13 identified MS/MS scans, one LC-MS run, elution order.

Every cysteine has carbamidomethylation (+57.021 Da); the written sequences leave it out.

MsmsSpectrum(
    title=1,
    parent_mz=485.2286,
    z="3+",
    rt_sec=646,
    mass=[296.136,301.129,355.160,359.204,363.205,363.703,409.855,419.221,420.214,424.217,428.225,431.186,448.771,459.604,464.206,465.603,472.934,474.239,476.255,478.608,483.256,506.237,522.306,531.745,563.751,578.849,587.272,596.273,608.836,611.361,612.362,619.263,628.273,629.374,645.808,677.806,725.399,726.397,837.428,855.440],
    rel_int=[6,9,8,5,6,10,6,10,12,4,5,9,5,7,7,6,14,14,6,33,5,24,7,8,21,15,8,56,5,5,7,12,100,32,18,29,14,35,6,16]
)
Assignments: 420.214 y(6)(2+), 506.237 y(8)(2+) +GD, 563.751 y(9)(2+) +D, 628.273 y(10)(2+) +E, 677.806 y(11)(2+) +V, 474.239 y(8)-CH4SO(2+), 596.273 y(10)-CH4SO(2+), 619.263 y(10)-H2O(2+), 645.808 y(11)-CH4SO(2+)
Match: VVEDGDRPM[+15.9949]TYR
P(correct): 90%

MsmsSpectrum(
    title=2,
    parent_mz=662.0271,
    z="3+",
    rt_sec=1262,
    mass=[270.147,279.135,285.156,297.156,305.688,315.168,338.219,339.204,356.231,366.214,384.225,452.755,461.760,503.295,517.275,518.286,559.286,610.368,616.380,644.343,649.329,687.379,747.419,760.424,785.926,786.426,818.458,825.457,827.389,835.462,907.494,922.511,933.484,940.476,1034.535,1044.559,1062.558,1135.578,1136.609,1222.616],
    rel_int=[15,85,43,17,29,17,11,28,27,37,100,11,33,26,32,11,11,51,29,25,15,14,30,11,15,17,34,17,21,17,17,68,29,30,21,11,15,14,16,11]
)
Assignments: 610.368 y(6), 305.688 y(6)(2+), 825.457 y(9) +GGT, 922.511 y(10) +P, 461.760 y(10)(2+), 785.926 y(16)(2+), 835.462 y(17)(2+) +V, 315.168 b(3) +NTV, 1062.558 b(10), 452.755 y(10)-H2O(2+), 297.156 b(3)-H2O, 1044.559 b(10)-H2O, 270.147 TPA internal, 339.204 PAVA internal, 649.329 PEHATL internal, 786.426 y(16)(2+) iso1
Match: NTVVPEHATLPGGTPAVAPR
P(correct): 90%
Likely also present: PTIRDDEIPSATGIPSSAR, charge 3, m/z 661.68; its peaks: 517.275 y(5), 687.379 y(7), 827.389 b(7), 940.476 b(8)

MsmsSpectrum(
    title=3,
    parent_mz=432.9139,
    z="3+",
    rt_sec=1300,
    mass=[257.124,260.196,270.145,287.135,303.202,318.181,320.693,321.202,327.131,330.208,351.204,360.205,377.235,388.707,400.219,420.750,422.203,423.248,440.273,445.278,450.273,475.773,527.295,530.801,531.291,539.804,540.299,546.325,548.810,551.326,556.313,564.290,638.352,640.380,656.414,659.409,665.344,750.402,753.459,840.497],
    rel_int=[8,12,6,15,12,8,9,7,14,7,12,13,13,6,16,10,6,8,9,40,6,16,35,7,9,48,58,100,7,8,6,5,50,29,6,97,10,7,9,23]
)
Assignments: 303.202 y(3) +VGK, 527.295 y(5) +SH, 640.380 y(6) +L, 320.693 y(6)(2+), 753.459 y(7) +L, 377.235 y(7)(2+), 840.497 y(8) +S, 420.750 y(8)(2+), 548.810 y(10)(2+) +QQ, 475.773 y(9)-H2O(2+), 539.804 y(10)-H2O(2+), 540.299 y(10)-NH3(2+)
Match: SIQQSLLSHVGK
P(correct): 99%
Likely also present: GFLTGQIK, charge 2, m/z 432.25; its peaks: 260.196 y(2), 318.181 b(3), 445.278 y(4), 546.325 y(5), 659.409 y(6)

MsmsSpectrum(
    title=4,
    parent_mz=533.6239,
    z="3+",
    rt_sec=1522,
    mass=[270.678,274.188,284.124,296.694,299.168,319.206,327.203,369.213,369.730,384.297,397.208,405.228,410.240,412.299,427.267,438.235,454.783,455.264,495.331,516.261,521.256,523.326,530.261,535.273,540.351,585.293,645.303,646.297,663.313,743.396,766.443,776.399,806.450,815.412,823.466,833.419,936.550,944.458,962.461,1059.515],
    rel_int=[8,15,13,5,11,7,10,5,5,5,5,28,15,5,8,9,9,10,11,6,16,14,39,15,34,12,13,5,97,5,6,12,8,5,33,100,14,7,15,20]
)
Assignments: 274.188 y(2) +VR, 405.228 y(3) +M, 663.313 y(5) +EE, 776.399 y(6) +L, 833.419 y(7) +G, 962.461 y(8) +E, 1059.515 y(9) +P, 530.261 y(9)(2+), 743.396 y(13)(2+), 540.351 b(5), 270.678 b(5)(2+), 319.206 b(6)(2+) +P, 766.443 b(7) +E, 823.466 b(8) +G, 936.550 b(9) +L, 516.261 y(4)-H2O, 645.303 y(5)-H2O, 815.412 y(7)-H2O, 944.458 y(8)-H2O, 521.256 y(9)-H2O(2+), 523.326 b(5)-NH3, 284.124 PEG internal, 397.208 PEGL internal, 427.267 KGIQ internal
Match: LKGIQPEGLEEMVR
P(correct): 99%

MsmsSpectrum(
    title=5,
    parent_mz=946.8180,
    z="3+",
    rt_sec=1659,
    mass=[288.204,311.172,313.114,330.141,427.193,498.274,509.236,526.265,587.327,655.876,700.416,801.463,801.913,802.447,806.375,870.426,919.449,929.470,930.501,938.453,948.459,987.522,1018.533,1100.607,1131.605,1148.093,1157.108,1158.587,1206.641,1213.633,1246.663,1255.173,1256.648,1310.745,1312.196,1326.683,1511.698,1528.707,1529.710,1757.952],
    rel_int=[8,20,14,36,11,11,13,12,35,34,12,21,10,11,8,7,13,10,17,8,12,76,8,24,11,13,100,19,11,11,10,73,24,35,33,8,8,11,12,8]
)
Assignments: 288.204 y(2) +LR, 587.327 y(5) +GQN, 700.416 y(6) +I, 801.463 y(7) +T, 930.501 y(8) +E, 987.522 y(9) +G, 1100.607 y(10) +L, 1310.745 y(12) +PL, 655.876 y(12)(2+), 1757.952 y(17), 1157.108 y(22)(2+), 1206.641 y(23)(2+) +V, 1255.173 y(24)(2+) +P, 1312.196 y(25)(2+) +N, 330.141 b(3) +SQN, 427.193 b(4) +P, 526.265 b(5) +V, 1528.707 b(15), 1148.093 y(22)-H2O(2+), 1246.663 y(24)-NH3(2+), 313.114 b(3)-NH3, 509.236 b(5)-NH3, 1511.698 b(15)-NH3, 311.172 NPV internal, 1529.710 b(15) iso1
Match: SQNPVPSYAHGTSTTPLLGETIGQNLR
P(correct): 99%

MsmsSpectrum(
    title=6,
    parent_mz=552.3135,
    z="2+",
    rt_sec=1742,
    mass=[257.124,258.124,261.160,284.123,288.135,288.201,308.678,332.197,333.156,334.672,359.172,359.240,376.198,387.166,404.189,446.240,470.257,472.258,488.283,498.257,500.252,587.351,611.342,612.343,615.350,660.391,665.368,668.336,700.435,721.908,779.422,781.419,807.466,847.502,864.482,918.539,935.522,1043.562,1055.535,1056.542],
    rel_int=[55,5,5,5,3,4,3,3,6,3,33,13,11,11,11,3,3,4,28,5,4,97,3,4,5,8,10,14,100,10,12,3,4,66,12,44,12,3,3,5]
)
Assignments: 288.201 y(2) +LR, 359.240 y(3) +A, 488.283 y(4) +E, 587.351 y(5) +V, 700.435 y(6) +I, 847.502 y(7) +F, 918.539 y(8) +A, 257.124 b(3) +ANA, 404.189 b(4) +F, 387.166 b(4)-NH3, 500.252 b(5)-NH3, 376.198 a(4), 261.160 FI internal, 332.197 AFI internal, 333.156 NAF internal, 446.240 NAFI internal
Match: ANAFIVEALR
P(correct): 99%

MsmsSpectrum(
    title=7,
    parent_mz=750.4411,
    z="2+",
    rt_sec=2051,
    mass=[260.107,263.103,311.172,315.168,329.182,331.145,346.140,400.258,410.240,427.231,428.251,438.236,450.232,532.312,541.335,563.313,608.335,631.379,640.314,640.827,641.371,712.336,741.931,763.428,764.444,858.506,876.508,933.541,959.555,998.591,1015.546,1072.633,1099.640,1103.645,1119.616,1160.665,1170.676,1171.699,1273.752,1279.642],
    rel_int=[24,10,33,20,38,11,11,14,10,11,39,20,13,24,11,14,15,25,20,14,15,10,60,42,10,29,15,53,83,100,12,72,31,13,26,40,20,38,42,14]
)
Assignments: 532.312 y(5), 631.379 y(6) +V, 858.506 y(8) +NL, 959.555 y(9) +T, 1072.633 y(10) +L, 1171.699 y(11) +V, 329.182 b(3) +LSQ, 428.251 b(4) +V, 541.335 b(5) +L, 311.172 b(3)-H2O, 410.240 b(4)-H2O, 400.258 a(4), 741.931 parent-NH3(2+), 315.168 SQV internal
Match: LSQVLTNLVSNAIK
P(correct): 90%

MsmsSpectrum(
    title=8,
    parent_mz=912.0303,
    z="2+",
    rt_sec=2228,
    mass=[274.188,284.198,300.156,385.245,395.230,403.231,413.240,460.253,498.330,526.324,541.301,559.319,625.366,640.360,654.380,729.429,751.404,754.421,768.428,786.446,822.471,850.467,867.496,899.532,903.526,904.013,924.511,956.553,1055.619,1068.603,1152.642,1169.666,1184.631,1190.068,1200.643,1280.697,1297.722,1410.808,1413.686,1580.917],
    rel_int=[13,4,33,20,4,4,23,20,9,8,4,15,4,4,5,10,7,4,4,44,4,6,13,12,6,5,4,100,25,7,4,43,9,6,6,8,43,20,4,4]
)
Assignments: 274.188 y(2) +VR, 403.231 y(3) +E, 460.253 y(4) +G, 559.319 y(5) +V, 729.429 y(7) +GI, 786.446 y(8) +G, 899.532 y(9) +L, 956.553 y(10) +G, 1055.619 y(11) +V, 1169.666 y(12) +N, 1297.722 y(13) +Q, 1410.808 y(14) +L, 1580.917 y(16) +GL, 300.156 b(3) +LEG, 413.240 b(4) +L, 526.324 b(5) +L, 654.380 b(6) +Q, 768.428 b(7) +N, 867.496 b(8) +V, 924.511 b(9) +G, 1152.642 y(12)-NH3, 1280.697 y(13)-NH3, 640.360 y(13)-H2O(2+), 395.230 b(4)-H2O, 751.404 b(7)-NH3, 850.467 b(8)-NH3, 385.245 a(4), 498.330 a(5), 284.198 GLL internal
Match: LEGLLQNVGLGGIVGEVR
P(correct): 90%

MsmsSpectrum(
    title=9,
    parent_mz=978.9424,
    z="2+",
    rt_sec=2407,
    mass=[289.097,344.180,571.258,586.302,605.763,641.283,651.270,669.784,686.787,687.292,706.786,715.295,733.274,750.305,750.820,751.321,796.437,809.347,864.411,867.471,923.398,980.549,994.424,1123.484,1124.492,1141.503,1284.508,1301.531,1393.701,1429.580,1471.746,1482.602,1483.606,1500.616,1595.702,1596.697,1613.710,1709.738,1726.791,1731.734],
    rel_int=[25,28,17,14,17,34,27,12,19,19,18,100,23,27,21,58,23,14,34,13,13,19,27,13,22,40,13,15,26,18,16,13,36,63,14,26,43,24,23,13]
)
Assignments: 344.180 y(3) +IPD, 750.305 b(7), 994.424 b(9) +PF, 1141.503 b(10) +F, 1301.531 b(11) +C, 1429.580 b(13) +AG, 1500.616 b(14) +A, 1613.710 b(15) +L, 1726.791 b(16) +I, 733.274 b(7)-NH3, 1123.484 b(10)-H2O, 1284.508 b(11)-NH3, 1482.602 b(14)-H2O, 1483.606 b(14)-NH3, 1595.702 b(15)-H2O, 1596.697 b(15)-NH3, 1709.738 b(16)-NH3, 289.097 CAG internal
Match: TFGENNSPFFCAGALIPD
P(correct): 90%

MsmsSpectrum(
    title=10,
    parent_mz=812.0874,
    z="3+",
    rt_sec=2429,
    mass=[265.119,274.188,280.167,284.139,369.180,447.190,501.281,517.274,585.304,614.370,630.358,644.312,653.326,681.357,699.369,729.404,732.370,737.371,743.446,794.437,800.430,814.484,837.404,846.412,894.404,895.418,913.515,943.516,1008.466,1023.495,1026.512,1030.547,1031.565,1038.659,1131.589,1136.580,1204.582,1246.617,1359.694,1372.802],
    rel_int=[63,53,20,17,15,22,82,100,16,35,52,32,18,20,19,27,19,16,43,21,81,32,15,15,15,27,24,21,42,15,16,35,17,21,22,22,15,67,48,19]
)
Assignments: 274.188 y(2) +VR, 517.274 y(5) +GAD, 630.358 y(6) +L, 743.446 y(7) +L, 814.484 y(8) +A, 943.516 y(9) +E, 1030.547 y(10) +S, 1008.466 b(9), 1204.582 b(11) +PV, 653.326 b(12)(2+) +T, 846.412 b(16)(2+), 644.312 b(12)-H2O(2+), 737.371 b(14)-H2O(2+), 837.404 b(16)-H2O(2+)
Match: EGDDLHLDLPVTVSEALLGADVR
P(correct): 90%

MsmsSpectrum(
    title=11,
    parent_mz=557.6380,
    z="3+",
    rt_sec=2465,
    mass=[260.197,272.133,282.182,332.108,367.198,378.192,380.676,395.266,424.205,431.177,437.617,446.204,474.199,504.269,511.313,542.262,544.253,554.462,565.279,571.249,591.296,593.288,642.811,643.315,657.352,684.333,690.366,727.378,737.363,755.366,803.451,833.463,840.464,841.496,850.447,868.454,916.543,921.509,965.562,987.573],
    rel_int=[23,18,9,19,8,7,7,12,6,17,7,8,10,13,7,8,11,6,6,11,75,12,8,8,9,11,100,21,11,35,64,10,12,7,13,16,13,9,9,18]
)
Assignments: 260.197 y(2) +IK, 504.269 y(4) +ED, 591.296 y(5) +S, 690.366 y(6) +V, 803.451 y(7) +I, 916.543 y(8) +L, 987.573 y(9) +A, 474.199 b(4), 571.249 b(5) +P, 684.333 b(6) +L, 755.366 b(7) +A, 868.454 b(8) +L, 737.363 b(7)-H2O, 850.447 b(8)-H2O, 446.204 a(4), 727.378 a(7), 840.464 a(8), 282.182 PLA internal, 332.108 SED internal, 395.266 PLAL internal, 431.177 VSED internal
Match: TEGWPLALIVSEDIK
P(correct): 99%

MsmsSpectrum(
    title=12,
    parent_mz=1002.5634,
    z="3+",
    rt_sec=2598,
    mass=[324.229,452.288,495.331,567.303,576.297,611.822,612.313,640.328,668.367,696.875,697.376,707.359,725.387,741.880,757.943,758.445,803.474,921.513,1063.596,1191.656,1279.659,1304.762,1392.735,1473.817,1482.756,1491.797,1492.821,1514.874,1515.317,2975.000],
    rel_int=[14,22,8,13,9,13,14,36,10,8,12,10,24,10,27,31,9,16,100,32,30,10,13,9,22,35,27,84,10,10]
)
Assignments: 803.474 y(7), 1063.596 y(9) +PY, 1191.656 y(10) +Q, 1514.874 y(13) +PLL, 757.943 y(13)(2+), 725.387 b(7), 921.513 b(9) +PV, 1279.659 b(13), 1392.735 b(14) +L, 1491.797 b(15) +V, 1473.817 b(15)-H2O, 324.229 PLL internal, 452.288 PLLQ internal, 758.445 y(13)(2+) iso1
Match: SPPQTTLPVTEAGLVPLLQPYGPYVLVR
P(correct): 85%
Runners-up: something else 15%

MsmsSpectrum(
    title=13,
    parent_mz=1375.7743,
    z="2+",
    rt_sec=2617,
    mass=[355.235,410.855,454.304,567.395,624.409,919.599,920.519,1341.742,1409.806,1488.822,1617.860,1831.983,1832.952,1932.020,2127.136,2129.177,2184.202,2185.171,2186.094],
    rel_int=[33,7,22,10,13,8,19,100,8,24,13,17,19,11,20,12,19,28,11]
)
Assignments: 920.519 y(8), 1341.742 y(13), 1488.822 y(14) +F, 1617.860 y(15) +E, 1831.983 y(17) +DV, 2127.136 y(20) +PVV, 355.235 b(3) +IIQ, 454.304 b(4) +V, 567.395 b(5) +L, 624.409 b(6) +G, 919.599 b(9) +PVV, 1409.806 b(13)
Match: IIQVLGPVVDVEFPPGGLPEVYTALK
P(correct): 90%

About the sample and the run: Species of origin: Myxococcus xanthus DK 1622. The study asks how the phosphorylated single-domain response regulator EpsW activates exopolysaccharide biosynthesis in Myxococcus xanthus. It compares whole-cell proteomes of an epsW deletion mutant and wild type, and uses MiniTurbo proximity labelling (mTurbo-EpsW versus an sfGFP-mTurbo control) in wild type, difE and difD difG mutant backgrounds to find EpsW interaction partners. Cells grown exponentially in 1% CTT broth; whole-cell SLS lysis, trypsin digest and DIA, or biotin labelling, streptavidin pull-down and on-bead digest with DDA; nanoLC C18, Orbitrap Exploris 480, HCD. Recorded for this sample: strain: DK1622 background; material: cells. The digestion used trypsin. The fragmentation method was HCD, and the measurements were made on Orbitrap Exploris 480.